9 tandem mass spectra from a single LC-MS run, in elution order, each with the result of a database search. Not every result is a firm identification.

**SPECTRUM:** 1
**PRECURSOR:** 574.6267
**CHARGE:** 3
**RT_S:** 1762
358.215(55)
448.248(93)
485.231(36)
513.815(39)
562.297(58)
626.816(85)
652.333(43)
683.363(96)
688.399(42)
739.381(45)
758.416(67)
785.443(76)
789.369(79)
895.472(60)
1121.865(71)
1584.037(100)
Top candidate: NNQLEVEHC(+71.04)LINPK
Chance of being right: 35%
Neutral mass: 1720.858 Da
What each peak is: 358.215 -> y3, 448.248 -> y7(2+), 485.231 -> int. NQLE, 562.297 -> y9(2+), 626.816 -> y10(2+), 683.363 -> y11(2+), 758.416 -> y6, 895.472 -> y7

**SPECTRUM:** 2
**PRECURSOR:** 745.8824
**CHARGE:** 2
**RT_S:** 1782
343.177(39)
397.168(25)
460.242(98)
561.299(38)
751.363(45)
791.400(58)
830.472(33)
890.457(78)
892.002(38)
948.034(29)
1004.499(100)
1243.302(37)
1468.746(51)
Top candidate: ATSNLNVMVTPTDK
Chance of being right: 90%
Chemical formula: C62H107N17O23S
Precursor error: +3.8 ppm
Neutral mass: 1489.750 Da
Termini: one end was not made by the enzyme
What each peak is: 460.242 -> y4, 561.299 -> y5, 791.400 -> y7, 890.457 -> y8, 1004.499 -> y9

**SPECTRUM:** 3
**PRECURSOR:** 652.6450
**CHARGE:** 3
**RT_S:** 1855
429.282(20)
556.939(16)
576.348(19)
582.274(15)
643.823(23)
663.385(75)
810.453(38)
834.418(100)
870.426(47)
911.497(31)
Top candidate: QC(+57.02)PTIDGGSETFSFKPGK
Chance of being right: 90%
Chemical formula: C85H130N22O29S
Precursor error: +1.9 ppm
Neutral mass: 1954.913 Da
Termini: one end was not made by the enzyme
What each peak is: 429.282 -> y4, 576.348 -> y5, 582.274 -> b5-H2O, 663.385 -> y6, 810.453 -> y7, 834.418 -> y16(2+), 911.497 -> y8

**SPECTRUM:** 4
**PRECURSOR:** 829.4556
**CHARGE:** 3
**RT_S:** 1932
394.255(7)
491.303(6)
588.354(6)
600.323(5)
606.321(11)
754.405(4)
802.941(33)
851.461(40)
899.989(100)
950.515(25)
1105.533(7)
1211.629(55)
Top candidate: TTIATVTPPPPAKPPSPDITITDR
Chance of being right: 90%
Chemical formula: C111H184N28O36
Precursor error: +0.9 ppm
Neutral mass: 2485.345 Da
Termini: one end was not made by the enzyme
What each peak is: 491.303 -> int. PPPAK, 588.354 -> int. PPPPAK, 606.321 -> y11(2+), 754.405 -> y14(2+), 802.941 -> y15(2+), 851.461 -> y16(2+), 899.989 -> y17(2+), 950.515 -> y18(2+), 1211.629 -> y11

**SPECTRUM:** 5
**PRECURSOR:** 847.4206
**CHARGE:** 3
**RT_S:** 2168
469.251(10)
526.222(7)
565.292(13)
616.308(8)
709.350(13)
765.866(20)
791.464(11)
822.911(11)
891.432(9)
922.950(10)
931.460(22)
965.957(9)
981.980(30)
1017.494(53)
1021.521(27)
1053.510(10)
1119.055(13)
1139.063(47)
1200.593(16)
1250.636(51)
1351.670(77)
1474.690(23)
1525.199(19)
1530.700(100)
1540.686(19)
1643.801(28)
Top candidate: YVSGVATAFLGSGEFSKEEYQAAK with an M+1 precursor
Chance of being right: 90%
Chemical formula: C115H171N27O38
Neutral mass: 2539.240 Da (M+1 peak)
What each peak is: 709.350 -> y6, 765.866 -> y14(2+), 922.950 -> y17-NH3(2+), 931.460 -> y17(2+), 981.980 -> y18(2+), 1017.494 -> y19(2+), 1053.510 -> y9, 1139.063 -> y22(2+), 1200.593 -> y10, 1530.700 -> y14, 1643.801 -> y15

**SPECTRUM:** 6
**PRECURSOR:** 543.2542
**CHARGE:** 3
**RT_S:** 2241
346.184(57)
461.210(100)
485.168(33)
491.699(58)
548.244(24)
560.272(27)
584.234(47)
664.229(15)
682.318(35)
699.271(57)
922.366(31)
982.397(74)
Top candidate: VYVGNLPWDVDNGR plus an aluminium ion in place of three protons (+23.958 Da), site not determined
Chance of being right: 40%
Neutral mass: 1626.741 Da
What each peak is: 346.184 -> y3, 461.210 -> y4, 491.699 -> y8(2+), 548.244 -> y9(2+), 699.271 -> y6, 982.397 -> y8

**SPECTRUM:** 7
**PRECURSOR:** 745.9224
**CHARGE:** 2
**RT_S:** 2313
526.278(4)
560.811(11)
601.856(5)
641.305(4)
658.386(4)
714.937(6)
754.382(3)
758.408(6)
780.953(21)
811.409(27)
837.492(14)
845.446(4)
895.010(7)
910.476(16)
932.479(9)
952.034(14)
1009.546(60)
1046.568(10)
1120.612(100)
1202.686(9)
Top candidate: SLGIPLVGLDTH(+15.99)PR
Chance of being right: 25%
Not ruled out: SLGIPLVGLDTHP(+15.99)R (confidence 15%)
Neutral mass: 1489.830 Da
What each peak is (best match): 526.278 -> y4, 560.811 -> y10(2+), 641.305 -> y5, 754.382 -> y6, 811.409 -> y7, 910.476 -> y8, 1120.612 -> y10

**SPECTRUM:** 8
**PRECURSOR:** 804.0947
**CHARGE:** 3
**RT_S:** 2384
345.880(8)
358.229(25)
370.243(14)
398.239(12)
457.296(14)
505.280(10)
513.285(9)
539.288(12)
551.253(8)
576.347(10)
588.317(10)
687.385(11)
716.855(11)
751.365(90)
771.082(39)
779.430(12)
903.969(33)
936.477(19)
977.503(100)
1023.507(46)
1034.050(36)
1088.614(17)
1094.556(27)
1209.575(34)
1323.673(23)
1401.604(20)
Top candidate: VPFLFTVK(+27.99)QLDASGKPDSFTGK
Chance of being right: 25%
Not ruled out: VPFLFT(+27.99)VKQLDASGKPDSFTGK (confidence 15%)
Neutral mass: 2409.262 Da
What each peak is (best match): 398.239 -> int. K(+27.99)QL, 505.280 -> int. PFLF, 539.288 -> y5, 687.385 -> b6-H2O, 716.855 -> y14-H2O(2+), 751.365 -> y7, 903.969 -> y17(2+), 936.477 -> y9, 977.503 -> y18(2+), 1023.507 -> y10, 1034.050 -> y19(2+), 1088.614 -> b9, 1094.556 -> y11, 1209.575 -> y12

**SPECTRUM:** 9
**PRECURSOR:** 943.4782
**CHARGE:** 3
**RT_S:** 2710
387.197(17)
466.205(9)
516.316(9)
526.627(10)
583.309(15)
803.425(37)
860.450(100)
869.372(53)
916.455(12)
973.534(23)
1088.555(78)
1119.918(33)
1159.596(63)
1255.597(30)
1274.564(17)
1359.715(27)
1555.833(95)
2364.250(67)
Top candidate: AFSVPQDWNEVPVSIADLGGTEIDLR
Chance of being right: 90%
Chemical formula: C126H194N32O42
Precursor error: +3.5 ppm
Neutral mass: 2827.413 Da
Termini: one end was not made by the enzyme
What each peak is: 516.316 -> y4, 583.309 -> int. PVSIAD, 803.425 -> y7, 860.450 -> y8, 973.534 -> y9, 1088.555 -> y10, 1159.596 -> y11, 1359.715 -> y13, 1555.833 -> y15

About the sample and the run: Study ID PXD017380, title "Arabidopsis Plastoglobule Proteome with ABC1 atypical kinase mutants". organism=Arabidopsis thaliana. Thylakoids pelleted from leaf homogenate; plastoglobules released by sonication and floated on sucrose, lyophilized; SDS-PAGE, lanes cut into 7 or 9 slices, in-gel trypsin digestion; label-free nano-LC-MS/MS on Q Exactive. Sample details: strain: Col-0; time: 2.5 weeks growth; medium: soil, 16 hour photoperiod. For digestion, trypsin was used. Run on Q Exactive.